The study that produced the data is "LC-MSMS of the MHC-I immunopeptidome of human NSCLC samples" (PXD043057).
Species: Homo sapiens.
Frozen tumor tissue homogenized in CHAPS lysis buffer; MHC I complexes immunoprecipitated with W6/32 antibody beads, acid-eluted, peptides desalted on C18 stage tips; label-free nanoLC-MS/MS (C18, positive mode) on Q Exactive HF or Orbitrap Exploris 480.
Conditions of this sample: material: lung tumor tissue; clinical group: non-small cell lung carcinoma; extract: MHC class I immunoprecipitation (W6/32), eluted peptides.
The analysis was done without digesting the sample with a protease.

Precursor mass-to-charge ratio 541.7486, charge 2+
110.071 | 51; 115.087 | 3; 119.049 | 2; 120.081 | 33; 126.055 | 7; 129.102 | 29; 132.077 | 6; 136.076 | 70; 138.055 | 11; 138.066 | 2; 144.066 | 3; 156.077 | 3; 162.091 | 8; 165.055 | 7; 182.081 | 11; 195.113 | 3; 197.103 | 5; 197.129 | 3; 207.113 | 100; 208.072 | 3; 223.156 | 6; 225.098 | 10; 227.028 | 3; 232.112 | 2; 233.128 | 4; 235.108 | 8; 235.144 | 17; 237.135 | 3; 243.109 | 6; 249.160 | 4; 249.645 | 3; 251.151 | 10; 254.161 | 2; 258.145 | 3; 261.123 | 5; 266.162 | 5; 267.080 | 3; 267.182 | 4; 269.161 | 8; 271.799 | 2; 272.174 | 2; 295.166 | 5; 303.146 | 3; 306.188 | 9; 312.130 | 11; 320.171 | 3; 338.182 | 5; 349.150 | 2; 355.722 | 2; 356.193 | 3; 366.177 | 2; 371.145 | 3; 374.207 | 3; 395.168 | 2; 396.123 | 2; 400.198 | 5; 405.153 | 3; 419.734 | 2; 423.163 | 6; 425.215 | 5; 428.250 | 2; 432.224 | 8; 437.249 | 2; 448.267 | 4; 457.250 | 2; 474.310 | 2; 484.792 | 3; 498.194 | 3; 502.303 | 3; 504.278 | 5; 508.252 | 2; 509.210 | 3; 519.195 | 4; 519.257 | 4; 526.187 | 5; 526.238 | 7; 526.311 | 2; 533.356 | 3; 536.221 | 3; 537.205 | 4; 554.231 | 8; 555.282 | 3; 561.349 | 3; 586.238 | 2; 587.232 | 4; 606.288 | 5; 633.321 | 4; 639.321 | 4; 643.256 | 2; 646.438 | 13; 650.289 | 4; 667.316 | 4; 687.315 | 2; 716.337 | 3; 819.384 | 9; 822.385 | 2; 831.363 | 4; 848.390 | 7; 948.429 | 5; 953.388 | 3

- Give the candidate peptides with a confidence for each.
  SFNQSSHLY [99%]

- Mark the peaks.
  207.113 -> a2, 136.076 -> Imm-Y, 110.071 -> Imm-H, 120.081 -> Imm-F, 182.081 -> y1, 312.130 -> internal-SSH, 225.098 -> internal-SH, 251.151 -> internal-HL, 432.224 -> y3, 235.108 -> b2, 848.390 -> y7, 223.156 -> internal-HL-28, 243.109 -> internal-NQ, 425.215 -> internal-SSHL, 338.182 -> internal-SHL, 295.166 -> y2, 606.288 -> y5, 197.103 -> internal-SH-28, 831.363 -> y7-17, 519.257 -> y4, 716.337 -> y6-18, 320.171 -> internal-SHL-18, 349.150 -> b3

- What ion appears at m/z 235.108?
  m/z 235.108 represents b2, namely the first 2 residues (SF), charge 1+.

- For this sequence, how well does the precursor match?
  theoretical_mz=541.7487; error=-0.2 ppm.